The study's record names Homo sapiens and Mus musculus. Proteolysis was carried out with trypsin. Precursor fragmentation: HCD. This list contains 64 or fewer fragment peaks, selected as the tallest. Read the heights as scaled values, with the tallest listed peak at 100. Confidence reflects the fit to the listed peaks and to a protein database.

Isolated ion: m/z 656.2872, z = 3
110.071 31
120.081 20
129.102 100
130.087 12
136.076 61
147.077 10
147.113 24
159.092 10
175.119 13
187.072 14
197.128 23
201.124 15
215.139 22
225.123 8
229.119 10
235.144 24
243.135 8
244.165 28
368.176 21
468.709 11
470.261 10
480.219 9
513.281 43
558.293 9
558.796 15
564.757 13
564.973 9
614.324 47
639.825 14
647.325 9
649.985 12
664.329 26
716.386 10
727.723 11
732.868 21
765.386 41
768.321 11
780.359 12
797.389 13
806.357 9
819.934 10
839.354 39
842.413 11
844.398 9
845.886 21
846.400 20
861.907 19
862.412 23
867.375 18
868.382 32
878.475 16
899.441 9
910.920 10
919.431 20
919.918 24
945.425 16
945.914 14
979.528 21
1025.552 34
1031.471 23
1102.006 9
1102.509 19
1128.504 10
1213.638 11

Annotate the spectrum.
y1 at 147.113; y5 at 664.329; y6 at 765.386; y7 at 868.382; y9 at 1128.504; y9++ at 564.757; b3 at 368.176; b7 at 768.321; b8 at 839.354; b9++ at 468.709; y1-H2O at 129.102; y1-NH3 at 130.087; y2-NH3++ at 147.077; immonium H at 110.071; immonium Y at 136.076

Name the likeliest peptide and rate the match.
MVHMPGDAPYCTPEQYK
Certainty: very high, 99%
Lower-ranked matches: nothing close

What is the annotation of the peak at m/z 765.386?
The peak at m/z 765.386 belongs to y6, i.e. the last 6 residues (TPEQYK), charge 1+.

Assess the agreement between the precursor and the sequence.
The calculated m/z comes out at 656.2881, for an error of -1.3 ppm.